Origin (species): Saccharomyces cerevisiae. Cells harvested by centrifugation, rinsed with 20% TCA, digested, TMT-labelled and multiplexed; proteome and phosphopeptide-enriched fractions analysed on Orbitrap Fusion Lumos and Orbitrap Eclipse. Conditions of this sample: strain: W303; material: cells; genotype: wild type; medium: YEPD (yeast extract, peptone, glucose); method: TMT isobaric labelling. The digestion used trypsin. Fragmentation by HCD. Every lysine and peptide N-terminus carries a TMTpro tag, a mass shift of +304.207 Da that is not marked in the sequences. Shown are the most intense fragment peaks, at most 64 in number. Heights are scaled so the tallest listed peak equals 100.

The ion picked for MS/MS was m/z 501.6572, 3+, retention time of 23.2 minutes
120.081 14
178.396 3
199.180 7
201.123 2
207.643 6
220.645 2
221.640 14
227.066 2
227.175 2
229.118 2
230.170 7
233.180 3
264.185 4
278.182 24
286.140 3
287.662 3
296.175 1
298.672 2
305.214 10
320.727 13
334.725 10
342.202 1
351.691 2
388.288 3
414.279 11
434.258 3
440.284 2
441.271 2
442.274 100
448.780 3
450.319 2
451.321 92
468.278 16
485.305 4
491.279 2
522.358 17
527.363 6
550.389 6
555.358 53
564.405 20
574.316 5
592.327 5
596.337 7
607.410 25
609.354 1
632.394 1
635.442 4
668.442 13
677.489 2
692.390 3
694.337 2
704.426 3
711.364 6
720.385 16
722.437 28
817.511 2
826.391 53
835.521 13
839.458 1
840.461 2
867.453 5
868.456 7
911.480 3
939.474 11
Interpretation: HIIIDGVK
Confidence: 0.99
Chemical formula: C57[13C]14H121N13[15N]4O17 | Monoisotopic mass: 1501.9477 Da | Precursor mass error: +1.3 ppm | Backbone bonds with an ion: 7 of 7 | Species: Saccharomyces cerevisiae | Observed mass: 1501.950 Da
Marked peaks: 199.18 -> internal II-CO | 201.12 -> internal ID-CO | 221.64 -> b1++ | 227.18 -> internal II | 229.12 -> internal ID | 278.18 -> b2++ | 286.14 -> internal IDG | 305.21 -> tag ion | 334.73 -> b3++ | 342.20 -> internal IID | 414.28 -> a1 | 442.27 -> b1 | 448.78 -> b5++ | 451.32 -> y1 | 527.36 -> a2 | 550.39 -> y2 | 555.36 -> b2 | 607.41 -> y3 | 668.44 -> b3 | 704.43 -> y4-H2O | 722.44 -> y4 | 817.51 -> y5-H2O | 835.52 -> y5